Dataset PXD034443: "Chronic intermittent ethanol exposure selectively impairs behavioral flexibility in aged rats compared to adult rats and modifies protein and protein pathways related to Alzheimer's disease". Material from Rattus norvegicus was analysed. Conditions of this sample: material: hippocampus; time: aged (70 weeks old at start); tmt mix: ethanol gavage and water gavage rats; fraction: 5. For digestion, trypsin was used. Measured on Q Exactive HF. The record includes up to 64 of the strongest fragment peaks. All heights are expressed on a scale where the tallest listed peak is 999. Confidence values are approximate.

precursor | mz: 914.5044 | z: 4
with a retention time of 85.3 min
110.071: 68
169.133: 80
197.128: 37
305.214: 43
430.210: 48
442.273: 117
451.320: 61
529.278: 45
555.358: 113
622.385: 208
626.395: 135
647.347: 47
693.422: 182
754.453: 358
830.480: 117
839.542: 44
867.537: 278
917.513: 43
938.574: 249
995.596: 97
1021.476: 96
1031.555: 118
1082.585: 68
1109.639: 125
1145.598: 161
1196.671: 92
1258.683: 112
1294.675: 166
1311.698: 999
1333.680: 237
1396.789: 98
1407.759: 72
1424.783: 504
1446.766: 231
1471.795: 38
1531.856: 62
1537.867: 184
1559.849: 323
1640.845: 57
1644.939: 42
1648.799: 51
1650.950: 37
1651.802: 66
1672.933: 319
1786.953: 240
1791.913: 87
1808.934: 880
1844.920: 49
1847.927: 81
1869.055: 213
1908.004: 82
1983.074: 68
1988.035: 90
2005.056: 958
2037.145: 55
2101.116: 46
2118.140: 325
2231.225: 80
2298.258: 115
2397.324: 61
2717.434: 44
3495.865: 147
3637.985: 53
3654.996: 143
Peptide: not identified